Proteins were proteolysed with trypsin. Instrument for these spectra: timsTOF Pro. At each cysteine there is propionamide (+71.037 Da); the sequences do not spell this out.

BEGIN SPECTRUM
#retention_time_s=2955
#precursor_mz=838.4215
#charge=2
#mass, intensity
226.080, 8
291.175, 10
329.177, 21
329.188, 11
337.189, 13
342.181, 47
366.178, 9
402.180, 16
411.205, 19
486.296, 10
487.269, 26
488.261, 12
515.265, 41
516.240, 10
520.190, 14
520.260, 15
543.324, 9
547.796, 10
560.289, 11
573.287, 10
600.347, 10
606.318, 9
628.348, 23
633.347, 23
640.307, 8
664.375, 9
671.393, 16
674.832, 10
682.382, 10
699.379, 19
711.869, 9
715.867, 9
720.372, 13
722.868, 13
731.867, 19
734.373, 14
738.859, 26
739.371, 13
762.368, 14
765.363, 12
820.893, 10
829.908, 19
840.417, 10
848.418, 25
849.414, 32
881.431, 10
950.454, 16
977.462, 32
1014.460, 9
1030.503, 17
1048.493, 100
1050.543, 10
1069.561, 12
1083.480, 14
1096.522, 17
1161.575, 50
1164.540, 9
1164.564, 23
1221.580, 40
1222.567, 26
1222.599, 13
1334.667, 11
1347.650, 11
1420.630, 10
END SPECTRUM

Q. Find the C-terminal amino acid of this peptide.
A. The residue is lysine (K).

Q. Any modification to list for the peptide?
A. No reportable modification.

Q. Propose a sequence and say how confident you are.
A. LSQWIAENQDSLGSK - near certain

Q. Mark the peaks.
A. 606.318 y6, 734.373 y7, 848.418 y8, 977.462 y9, 1048.493 y10, 1161.575 y11, 1347.650 y12, 329.177 b3, 515.265 b4, 628.348 b5, 699.379 b6, 516.240 y10-NH3(2+), 487.269 a4, 671.393 a6, 829.908 parent-NH3(2+), 402.180 int SQW

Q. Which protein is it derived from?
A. Mannose-6-phosphate isomerase (MPI, P34949), residues 71 to 85.

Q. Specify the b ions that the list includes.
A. b3, b4, b5 and b6.

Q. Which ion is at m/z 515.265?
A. m/z 515.265: b4, the first 4 residues (LSQW), charge 1+.

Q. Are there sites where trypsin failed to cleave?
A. No site was missed.